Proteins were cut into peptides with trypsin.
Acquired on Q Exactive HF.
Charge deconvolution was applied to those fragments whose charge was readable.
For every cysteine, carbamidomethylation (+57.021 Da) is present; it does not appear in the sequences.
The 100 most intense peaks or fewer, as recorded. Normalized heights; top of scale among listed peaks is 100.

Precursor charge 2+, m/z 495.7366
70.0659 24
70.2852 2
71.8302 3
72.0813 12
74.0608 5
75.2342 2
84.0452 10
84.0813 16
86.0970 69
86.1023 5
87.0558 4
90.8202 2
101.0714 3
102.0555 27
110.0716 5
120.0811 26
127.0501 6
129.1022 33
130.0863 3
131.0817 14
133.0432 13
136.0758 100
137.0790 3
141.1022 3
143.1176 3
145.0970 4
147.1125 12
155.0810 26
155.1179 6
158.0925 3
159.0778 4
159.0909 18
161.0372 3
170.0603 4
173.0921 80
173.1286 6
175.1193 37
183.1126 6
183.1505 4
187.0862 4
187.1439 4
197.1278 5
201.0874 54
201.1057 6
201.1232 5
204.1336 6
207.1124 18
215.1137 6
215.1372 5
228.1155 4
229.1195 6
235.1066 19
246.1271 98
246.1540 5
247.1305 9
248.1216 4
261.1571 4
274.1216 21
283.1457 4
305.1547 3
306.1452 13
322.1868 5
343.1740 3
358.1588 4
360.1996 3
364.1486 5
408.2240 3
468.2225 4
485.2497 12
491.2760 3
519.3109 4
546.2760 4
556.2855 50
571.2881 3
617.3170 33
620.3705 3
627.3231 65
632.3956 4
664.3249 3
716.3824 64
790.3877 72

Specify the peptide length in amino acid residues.
8 residues long.

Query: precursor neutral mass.
989.459 Da, where the mass equals 2 times (m/z − 1.00728).

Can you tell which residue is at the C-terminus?
Arginine, written R.

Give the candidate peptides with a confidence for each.
  AEYAAYFR	secure, 99%

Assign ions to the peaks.
m/z 84.0452: imm. E-H2O
m/z 102.0555: imm. E
m/z 120.0811: imm. F
m/z 136.0758: imm. Y
m/z 137.0790: imm. Y isotope
m/z 158.0925: y1-NH3
m/z 173.0921: a2
m/z 175.1193: y1
m/z 201.0874: b2
m/z 207.1124: int(YA-CO)
m/z 235.1066: int(YA)
m/z 306.1452: int(YAA)
m/z 322.1868: y2
m/z 364.1486: b3
m/z 468.2225: y3-NH3
m/z 485.2497: y3
m/z 556.2855: y4
m/z 627.3231: y5
m/z 790.3877: y6

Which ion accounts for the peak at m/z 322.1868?
What appears at m/z 322.1868 is y2, namely the last 2 residues (FR), charge 1+.

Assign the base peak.
The ion imm. Y accounts for m/z 136.0758: the immonium ion of tyrosine.

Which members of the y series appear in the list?
y1, y2, y3, y4, y5 and y6.

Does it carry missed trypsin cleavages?
None present.